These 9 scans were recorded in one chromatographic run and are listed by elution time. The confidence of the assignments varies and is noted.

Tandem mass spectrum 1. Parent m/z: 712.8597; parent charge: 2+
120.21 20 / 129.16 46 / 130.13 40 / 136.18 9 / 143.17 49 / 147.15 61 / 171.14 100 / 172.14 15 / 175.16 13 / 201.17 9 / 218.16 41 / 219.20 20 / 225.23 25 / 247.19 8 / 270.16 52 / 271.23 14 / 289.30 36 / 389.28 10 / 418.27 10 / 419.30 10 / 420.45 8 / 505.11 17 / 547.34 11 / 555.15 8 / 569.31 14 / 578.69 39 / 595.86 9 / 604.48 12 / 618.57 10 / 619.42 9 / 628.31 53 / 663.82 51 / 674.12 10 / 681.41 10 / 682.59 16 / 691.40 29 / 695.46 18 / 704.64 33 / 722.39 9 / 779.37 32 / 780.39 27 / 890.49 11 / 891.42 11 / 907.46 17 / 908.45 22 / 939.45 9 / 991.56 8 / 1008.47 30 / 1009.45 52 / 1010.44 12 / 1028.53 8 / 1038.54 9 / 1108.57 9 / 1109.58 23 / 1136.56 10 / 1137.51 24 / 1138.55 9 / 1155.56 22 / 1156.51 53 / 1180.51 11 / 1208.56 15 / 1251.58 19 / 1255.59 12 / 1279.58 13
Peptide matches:
* VAVFTQGPNAEAAK and a sodium ion in place of a proton (+21.982 Da), position not fixed by the fragments 0.90
Annotation: 120.21 imm. F | 129.16 y1-H2O+ | 143.17 a2+ | 147.15 y1+ | 171.14 b2+ | 201.17 y2-NH3+ | 218.16 y2+ | 270.16 b3+ | 289.30 y3+ | 389.28 a4+ | 578.69 y11++ | 663.82 y13++ | 722.39 y7+ | 779.37 y8+ | 907.46 y9+ | 1008.47 y10+ | 1108.57 a11+ | 1136.56 b11+ | 1137.51 y11-H2O+ | 1155.56 y11+

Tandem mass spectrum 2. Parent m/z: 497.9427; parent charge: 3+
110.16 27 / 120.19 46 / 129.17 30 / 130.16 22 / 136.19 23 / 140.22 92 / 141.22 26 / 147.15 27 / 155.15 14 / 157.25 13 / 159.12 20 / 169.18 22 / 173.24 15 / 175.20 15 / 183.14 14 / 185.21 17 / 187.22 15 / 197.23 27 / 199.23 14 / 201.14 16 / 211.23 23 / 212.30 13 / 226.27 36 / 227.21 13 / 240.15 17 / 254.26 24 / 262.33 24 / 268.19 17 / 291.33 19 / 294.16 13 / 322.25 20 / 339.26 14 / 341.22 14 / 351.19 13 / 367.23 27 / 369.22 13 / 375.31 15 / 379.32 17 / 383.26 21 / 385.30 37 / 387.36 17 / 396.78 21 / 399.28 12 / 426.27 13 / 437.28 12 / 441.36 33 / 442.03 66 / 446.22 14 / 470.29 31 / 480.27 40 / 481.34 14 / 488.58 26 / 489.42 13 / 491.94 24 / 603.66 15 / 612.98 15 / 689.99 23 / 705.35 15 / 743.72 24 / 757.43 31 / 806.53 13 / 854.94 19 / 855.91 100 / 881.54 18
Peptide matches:
* [Delta:H(2)C(2)]-IGAENSGHVILLDK 0.85
Matched intensity: 24%
Annotation: 110.16 imm. H | 129.17 y1-H2O+ | 140.22 b1+ | 147.15 y1+ | 169.18 a2+ | 197.23 b2+ | 262.33 y2+ | 268.19 b3+ | 375.31 y3+ | 379.32 b4-H2O+ | 396.78 b8++ | 488.58 y4+ | 612.98 y11++

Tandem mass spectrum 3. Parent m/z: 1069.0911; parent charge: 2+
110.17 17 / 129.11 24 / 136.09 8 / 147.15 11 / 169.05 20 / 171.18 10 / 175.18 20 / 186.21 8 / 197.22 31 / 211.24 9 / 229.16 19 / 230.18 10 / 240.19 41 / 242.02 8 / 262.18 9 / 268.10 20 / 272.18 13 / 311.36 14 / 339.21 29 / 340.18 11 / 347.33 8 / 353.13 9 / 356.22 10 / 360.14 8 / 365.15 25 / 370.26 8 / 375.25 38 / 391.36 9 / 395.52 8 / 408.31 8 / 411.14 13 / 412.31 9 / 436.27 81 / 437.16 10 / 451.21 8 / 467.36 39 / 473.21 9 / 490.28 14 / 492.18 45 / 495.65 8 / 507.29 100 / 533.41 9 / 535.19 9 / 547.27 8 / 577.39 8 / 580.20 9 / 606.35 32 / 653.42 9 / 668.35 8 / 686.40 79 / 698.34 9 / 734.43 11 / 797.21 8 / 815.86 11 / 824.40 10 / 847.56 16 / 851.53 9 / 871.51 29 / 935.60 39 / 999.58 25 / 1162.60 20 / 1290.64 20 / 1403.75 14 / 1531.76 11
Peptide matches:
* [Delta:H(2)C(2)]-IGAPAAVQIQYQGKPVDLSR 0.90
Matched intensity: 63%
Annotation: 136.09 imm. Y | 169.05 a2+ | 175.18 y1+ | 197.22 b2+ | 240.19 a3+ | 262.18 y2+ | 268.10 b3+ | 347.33 b4-H2O+ | 365.15 b4+ | 375.25 y3+ | 408.31 a5+ | 436.27 b5+ | 437.16 b5+ 13C | 473.21 y4-NH3+ | 490.28 y4+ | 507.29 b6+ | 606.35 b7+ | 668.35 y6-H2O+ | 686.40 y6+ | 734.43 b8+ | 847.56 b9+ | 851.53 y15++ | 871.51 y8+ | 935.60 y17++ | 999.58 y9+ | 1162.60 y10+ | 1290.64 y11+ | 1403.75 y12+ | 1531.76 y13+

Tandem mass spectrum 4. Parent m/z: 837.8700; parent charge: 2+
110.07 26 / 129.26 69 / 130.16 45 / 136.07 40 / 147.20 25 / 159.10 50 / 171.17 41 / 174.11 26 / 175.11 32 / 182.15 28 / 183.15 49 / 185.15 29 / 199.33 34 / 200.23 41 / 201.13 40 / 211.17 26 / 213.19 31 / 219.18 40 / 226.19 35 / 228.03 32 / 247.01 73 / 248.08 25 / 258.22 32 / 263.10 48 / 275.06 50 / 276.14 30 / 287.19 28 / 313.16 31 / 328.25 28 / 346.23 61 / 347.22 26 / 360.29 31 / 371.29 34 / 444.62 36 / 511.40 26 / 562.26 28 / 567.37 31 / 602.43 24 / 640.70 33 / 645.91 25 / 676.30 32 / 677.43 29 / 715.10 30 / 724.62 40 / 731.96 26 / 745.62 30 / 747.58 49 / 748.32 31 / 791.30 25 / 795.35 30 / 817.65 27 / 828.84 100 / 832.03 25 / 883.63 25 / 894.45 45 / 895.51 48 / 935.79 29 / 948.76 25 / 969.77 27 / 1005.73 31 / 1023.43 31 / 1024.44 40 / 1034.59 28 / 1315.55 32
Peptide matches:
* DMLGSM[Oxidation]EFAC[Carbamidomethyl]AVAGAK via the M+1 peak 0.95
* DM[Oxidation]LGSMEFAC[Carbamidomethyl]AVAGAK via the M+1 peak 0.05
Too few site-determining ions to place the modification firmly.
Chemical formula: C69H112N18O24S3
Matched intensity: 22%
Annotation, assuming the first: 147.20 y1+ | 200.23 y2-H2O+ | 219.18 a2+ | 247.01 b2+ | 275.06 y3+ | 328.25 y4-H2O+ | 346.23 y4+ | 360.29 b3+ | 676.30 y7+ | 747.58 y8+ | 894.45 y9+ | 1023.43 y10+

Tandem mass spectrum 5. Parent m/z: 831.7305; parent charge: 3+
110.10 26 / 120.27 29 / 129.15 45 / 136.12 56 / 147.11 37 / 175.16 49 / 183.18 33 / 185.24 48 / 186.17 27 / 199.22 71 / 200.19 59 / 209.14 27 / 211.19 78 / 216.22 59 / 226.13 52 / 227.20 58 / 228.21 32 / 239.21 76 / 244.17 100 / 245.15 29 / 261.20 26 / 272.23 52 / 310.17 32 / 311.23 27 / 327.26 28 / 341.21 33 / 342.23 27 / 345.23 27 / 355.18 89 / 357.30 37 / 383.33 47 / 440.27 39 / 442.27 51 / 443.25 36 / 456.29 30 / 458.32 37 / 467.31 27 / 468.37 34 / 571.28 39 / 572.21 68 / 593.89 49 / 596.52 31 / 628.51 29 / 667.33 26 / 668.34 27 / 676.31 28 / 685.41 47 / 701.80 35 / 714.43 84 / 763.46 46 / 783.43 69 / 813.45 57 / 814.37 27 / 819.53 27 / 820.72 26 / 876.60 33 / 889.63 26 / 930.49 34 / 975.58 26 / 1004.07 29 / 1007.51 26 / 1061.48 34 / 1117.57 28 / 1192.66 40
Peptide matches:
* NEQDGGDLVYFQGH[Carbamidomethyl]ISPGIYAR 0.70
Annotation: 120.27 imm. F | 136.12 imm. Y | 175.16 y1+ | 216.22 a2+ | 244.17 b2+ | 468.37 y12+++ | 628.51 y11++ | 676.31 y6+ | 701.80 y12++ | 763.46 y7+ | 783.43 y13++ | 876.60 y8+ | 889.63 y15++ | 975.58 y17++ | 1004.07 y18++ | 1061.48 y19++

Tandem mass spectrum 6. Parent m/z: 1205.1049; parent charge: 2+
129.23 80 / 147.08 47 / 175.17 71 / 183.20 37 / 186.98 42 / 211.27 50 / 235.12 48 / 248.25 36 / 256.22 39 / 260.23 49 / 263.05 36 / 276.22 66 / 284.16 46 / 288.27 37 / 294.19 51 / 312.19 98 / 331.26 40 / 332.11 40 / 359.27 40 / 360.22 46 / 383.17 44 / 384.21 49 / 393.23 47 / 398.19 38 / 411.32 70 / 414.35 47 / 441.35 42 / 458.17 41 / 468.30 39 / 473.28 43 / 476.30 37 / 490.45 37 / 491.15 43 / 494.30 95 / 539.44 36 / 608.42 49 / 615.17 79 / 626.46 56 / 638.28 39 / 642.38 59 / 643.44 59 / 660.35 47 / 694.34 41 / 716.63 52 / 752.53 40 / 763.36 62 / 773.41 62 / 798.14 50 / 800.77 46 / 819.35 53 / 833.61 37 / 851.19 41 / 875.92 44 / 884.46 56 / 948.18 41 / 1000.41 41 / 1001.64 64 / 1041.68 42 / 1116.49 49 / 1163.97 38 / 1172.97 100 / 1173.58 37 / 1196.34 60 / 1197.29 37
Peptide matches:
* [Delta:H(2)C(2)]-IATVTNFPHGNDDIDIALAETR 0.90
Matched intensity: 32%
Annotation: 175.17 y1+ | 183.20 a2+ | 211.27 b2+ | 276.22 y2+ | 284.16 a3+ | 294.19 b3-H2O+ | 312.19 b3+ | 411.32 b4+ | 476.30 y4+ | 494.30 b5-H2O+ | 608.42 b6-H2O+ | 626.46 b6+ | 660.35 y6+ | 773.41 y7+ or b7+ | 1001.64 y9+ | 1116.49 y10+ | 1196.34 precursor-H2O++

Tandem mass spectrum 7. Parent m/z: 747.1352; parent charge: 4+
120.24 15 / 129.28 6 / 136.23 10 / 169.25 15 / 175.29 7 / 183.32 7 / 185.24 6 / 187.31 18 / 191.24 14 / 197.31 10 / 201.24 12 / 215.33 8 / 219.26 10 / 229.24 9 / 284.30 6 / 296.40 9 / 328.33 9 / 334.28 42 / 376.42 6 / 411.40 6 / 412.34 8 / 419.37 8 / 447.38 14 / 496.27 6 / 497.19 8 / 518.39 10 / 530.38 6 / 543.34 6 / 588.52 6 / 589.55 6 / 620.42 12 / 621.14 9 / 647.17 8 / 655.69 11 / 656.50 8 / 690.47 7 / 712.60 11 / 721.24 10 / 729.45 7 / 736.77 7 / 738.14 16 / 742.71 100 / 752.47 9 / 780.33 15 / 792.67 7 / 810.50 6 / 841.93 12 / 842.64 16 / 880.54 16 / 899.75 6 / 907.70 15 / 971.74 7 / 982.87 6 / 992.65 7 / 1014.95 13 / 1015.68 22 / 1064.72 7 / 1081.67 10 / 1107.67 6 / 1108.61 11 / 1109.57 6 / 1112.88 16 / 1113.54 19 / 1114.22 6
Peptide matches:
* AFDLVTLPVSQMGMAIAPFDKPHPVM[Oxidation]R via the M+1 peak 0.98
Chemical formula: C135H214N34O36S3
Matched intensity: 37%
Annotation: 120.24 imm. F | 175.29 y1+ | 191.24 a2+ | 201.24 b2-H2O+ | 219.26 b2+ | 328.33 y5++ | 334.28 b3+ | 419.37 a4+ | 447.38 b4+ | 518.39 y4+ | 620.42 y10++ | 712.60 y12++ | 752.47 y6+ | 780.33 y21+++ | 841.93 y15++ | 880.54 y7+ | 907.70 y16++ | 971.74 y17++ | 1014.95 y18++ | 1064.72 y19++ | 1113.54 y20++

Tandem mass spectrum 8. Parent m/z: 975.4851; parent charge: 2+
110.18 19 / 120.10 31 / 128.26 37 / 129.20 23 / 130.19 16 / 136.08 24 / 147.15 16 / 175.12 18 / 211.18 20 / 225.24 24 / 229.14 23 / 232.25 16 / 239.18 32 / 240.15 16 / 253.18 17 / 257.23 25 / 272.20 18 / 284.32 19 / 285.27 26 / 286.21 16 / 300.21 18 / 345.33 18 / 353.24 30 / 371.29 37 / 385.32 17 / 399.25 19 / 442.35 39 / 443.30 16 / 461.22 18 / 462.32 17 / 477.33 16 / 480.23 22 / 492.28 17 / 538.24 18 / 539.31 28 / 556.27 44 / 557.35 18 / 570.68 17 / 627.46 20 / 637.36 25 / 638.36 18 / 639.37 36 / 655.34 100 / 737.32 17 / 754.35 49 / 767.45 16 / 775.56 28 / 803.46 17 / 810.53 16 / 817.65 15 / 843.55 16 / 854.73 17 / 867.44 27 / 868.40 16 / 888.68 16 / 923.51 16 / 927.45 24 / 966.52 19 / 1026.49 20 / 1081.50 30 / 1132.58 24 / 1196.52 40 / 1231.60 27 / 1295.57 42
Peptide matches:
* [Acetyl]-LTNANVVDDVIDFM[Oxidation]LGR 0.80
Annotation: 120.10 imm. F | 128.26 a1+ | 175.12 y1+ | 229.14 a2+ | 232.25 y2+ | 239.18 b2-H2O+ | 257.23 b2+ | 345.33 y3+ | 353.24 b3-H2O+ | 371.29 b3+ | 442.35 b4+ | 443.30 b4+ 13C | 492.28 y4+ | 538.24 b5-H2O+ | 539.31 b5-NH3+ | 556.27 b5+ | 557.35 b5+ 13C | 637.36 b6-H2O+ | 639.37 y5+ | 655.34 b6+ | 737.32 y6-NH3+ or b7-NH3+ | 754.35 y6+ | 867.44 y7+ | 868.40 y7+ 13C | 1081.50 y9+ | 1196.52 y10+ | 1295.57 y11+

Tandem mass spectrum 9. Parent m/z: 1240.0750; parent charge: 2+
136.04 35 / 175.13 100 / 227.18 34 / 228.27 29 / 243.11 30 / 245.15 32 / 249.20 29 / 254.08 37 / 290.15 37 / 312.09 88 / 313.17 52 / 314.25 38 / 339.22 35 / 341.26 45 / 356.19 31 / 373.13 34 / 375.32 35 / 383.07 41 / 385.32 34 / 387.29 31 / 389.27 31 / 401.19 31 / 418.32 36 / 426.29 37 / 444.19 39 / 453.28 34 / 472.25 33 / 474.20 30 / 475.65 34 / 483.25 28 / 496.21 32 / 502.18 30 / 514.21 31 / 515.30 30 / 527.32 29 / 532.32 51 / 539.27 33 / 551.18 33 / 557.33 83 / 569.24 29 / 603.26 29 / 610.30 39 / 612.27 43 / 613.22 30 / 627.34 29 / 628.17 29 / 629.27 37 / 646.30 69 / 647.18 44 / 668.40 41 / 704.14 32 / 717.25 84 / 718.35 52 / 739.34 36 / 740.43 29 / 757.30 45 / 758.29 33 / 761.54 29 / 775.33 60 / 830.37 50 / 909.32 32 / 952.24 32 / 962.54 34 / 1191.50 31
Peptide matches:
* ATSSDLAEIESALNDMIANNQDR via the M+1 peak 0.65
* ATSSDLAEIESALNDMIAN[Deamidated]NQDR 0.20
Deamidation and a 13C precursor both add about 1 Da.
Annotation, assuming the first: 175.13 y1+ | 290.15 y2+ | 418.32 y3+ | 444.19 b5-H2O+ | 532.32 y4+ | 646.30 y5+ or b7+ | 717.25 y6+ | 757.30 b8-H2O+ | 775.33 b8+ | 830.37 y7+

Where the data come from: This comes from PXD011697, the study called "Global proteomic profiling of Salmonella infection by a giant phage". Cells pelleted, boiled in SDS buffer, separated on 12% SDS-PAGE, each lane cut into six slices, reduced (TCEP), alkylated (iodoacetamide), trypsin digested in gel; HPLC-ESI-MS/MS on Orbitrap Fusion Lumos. Conditions of this sample: organism: Salmonella enterica serovar Typhimurium; material: cells; medium: M9CA medium with glucose. Proteolysis was carried out with trypsin. MS/MS acquired on Orbitrap Fusion Lumos. Expect fragment mass errors of up to 0.5 m/z.